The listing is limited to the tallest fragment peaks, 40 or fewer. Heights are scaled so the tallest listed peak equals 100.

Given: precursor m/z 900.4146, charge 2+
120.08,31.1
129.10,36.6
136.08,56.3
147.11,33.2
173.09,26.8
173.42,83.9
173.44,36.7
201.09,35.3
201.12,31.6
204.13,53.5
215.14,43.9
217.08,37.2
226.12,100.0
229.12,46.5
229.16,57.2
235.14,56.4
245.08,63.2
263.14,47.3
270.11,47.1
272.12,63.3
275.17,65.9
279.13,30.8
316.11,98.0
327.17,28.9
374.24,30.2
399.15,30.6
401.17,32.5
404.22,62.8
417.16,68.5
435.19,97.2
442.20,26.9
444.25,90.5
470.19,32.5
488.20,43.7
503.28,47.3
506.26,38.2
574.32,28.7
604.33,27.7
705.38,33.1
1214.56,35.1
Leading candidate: ATDEAVC[Carbamidomethyl]NSFTTVEAGK
Certainty: very high
Elemental formula: C74H118N20O30S; Theoretical neutral mass: 1798.8043 Da; Error: +5.7 ppm; Share of listed intensity explained: 38%; Backbone bonds with an ion: 10 of 16; Measured neutral mass: 1798.815 Da; Order not shown by the fragments: A1-T2, D3-E4, V6-F10
Fragment matches:
int(DEA)	316.11
b4	417.16
y3	275.17
y4	404.22
y2	204.13
y5	503.28
b3-H2O	270.11
b5	488.20
y1-H2O	129.10
y1	147.11
y7	705.38
b5-H2O	470.19
immonium F	120.08
b4-H2O	399.15
y6	604.33
b2	173.09

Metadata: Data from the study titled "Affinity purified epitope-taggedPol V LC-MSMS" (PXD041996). The sample was sourced from Arabidopsis thaliana. Protein digestion was performed with trypsin. The fragmentation method was HCD, and the measurements were made on Q Exactive.